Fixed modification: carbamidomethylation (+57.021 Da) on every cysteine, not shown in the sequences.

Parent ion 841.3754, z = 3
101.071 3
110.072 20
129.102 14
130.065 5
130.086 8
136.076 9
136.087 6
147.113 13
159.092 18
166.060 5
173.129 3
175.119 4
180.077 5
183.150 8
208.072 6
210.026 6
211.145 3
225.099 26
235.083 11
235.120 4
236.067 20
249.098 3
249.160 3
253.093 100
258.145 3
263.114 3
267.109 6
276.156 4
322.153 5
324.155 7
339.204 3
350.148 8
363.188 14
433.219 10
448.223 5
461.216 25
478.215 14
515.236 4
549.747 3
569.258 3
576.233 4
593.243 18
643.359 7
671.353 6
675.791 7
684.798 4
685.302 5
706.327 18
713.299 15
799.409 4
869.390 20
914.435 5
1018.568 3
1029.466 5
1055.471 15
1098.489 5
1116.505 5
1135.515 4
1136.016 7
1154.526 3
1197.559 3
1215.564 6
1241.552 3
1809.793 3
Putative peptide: DHPPEHPIQDDSVWYIDDSEK [high, 99%]
Modifications: none | Theoretical neutral mass: 2521.1034 Da | Precursor error: +0.4 ppm | Intensity explained: 77% | Bond coverage: 12 of 20 | Protein's organism: Homo sapiens | Neutral mass: 2521.104 Da | Order not fixed by the main ion series: D1-H2, P4-H6, P7-S12
Fragment ions:
101.071 3 immonium Q
110.072 20 immonium H
129.102 14 y1-H2O
130.065 5 unassigned
130.086 8 y1-NH3
136.076 9 immonium Y
136.087 6 unassigned
147.113 13 y1
159.092 18 immonium W
166.060 5 unassigned
173.129 3 unassigned
175.119 4 unassigned
180.077 5 unassigned
183.150 8 int. PI-CO
208.072 6 unassigned
210.026 6 unassigned
211.145 3 int. PI
225.099 26 a2
235.083 11 b2-H2O
235.120 4 int. HP
236.067 20 unassigned
249.098 3 int. EH-H2O
249.160 3 unassigned
253.093 100 b2
258.145 3 y2-H2O
263.114 3 unassigned
267.109 6 int. EH
276.156 4 y2
322.153 5 a3
324.155 7 int. PPE
339.204 3 int. PIQ
350.148 8 b3
363.188 14 y3
433.219 10 unassigned
448.223 5 unassigned
461.216 25 int. HPPE
478.215 14 y4
515.236 4 unassigned
549.747 3 unassigned
569.258 3 y9-NH3^2+
576.233 4 unassigned
593.243 18 y5
643.359 7 unassigned
671.353 6 int. PPEHPI
675.791 7 b12-H2O^2+
684.798 4 b12^2+
685.302 5 a6
706.327 18 y6
713.299 15 b6
799.409 4 unassigned
869.390 20 y7
914.435 5 unassigned
1018.568 3 unassigned
1029.466 5 y17-H2O^2+
1055.471 15 y8
1098.489 5 unassigned
1116.505 5 unassigned
1135.515 4 y19^2+
1136.016 7 y19^2+ 13C
1154.526 3 y9
1197.559 3 unassigned
1215.564 6 unassigned
1241.552 3 unassigned
1809.793 3 unassigned

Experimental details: Taxonomy: Homo sapiens. Recorded for this sample: material: ejaculated spermatozoa. Digestion enzyme: trypsin. MS/MS fragmentation: HCD.